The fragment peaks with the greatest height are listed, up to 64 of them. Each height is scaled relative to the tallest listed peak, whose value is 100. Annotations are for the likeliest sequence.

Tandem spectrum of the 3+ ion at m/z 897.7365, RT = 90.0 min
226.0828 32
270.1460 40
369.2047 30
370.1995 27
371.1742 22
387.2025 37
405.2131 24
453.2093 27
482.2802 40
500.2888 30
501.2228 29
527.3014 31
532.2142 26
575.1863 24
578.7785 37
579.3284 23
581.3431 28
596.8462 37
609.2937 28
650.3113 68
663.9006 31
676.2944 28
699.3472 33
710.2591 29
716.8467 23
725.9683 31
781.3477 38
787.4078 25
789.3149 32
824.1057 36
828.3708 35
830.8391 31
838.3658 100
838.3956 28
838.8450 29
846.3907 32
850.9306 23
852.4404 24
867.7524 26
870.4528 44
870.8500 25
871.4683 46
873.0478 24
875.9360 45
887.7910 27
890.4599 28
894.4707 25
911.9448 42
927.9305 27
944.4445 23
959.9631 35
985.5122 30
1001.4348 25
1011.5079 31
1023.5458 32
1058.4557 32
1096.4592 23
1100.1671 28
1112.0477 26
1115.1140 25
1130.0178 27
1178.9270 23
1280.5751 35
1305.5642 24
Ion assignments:
m/z 405.2131: y3
m/z 650.3113: y6
m/z 781.3477: y7
m/z 838.3658: y8
m/z 1001.4348: y9
m/z 501.2228: y9 2+
m/z 1058.4557: y10
m/z 1096.4592: y19 2+
m/z 387.2025: b3
m/z 500.2888: b4
m/z 870.4528: b7
m/z 1280.5751: y22-H2O 2+
m/z 482.2802: b4-H2O
m/z 579.3284: b5-H2O
m/z 852.4404: b7-H2O
m/z 371.1742: internal-LPC(cam)
Possible peptides:
* LWSLPC(cam)IFVC(cam)ENNGYGMGTSTQ(deam)R (confidence 0.85)
* none of these (confidence 0.15)
PTMs: carbamidomethylation on C6, carbamidomethylation on C10 and deamidation on Q22 | Intensity explained: 29% | Backbone bonds with an ion: 9 of 22 | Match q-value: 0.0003 | Order not shown by the fragments: L1-S3, P5-I7, F8-N13, G18-S20, T21-R23

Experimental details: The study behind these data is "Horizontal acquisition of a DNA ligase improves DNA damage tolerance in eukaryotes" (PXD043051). Organism(s): Adineta vaga. Sample details: material: whole animal soluble protein extract. Digested with trypsin. Instrument for these spectra: timsTOF Pro.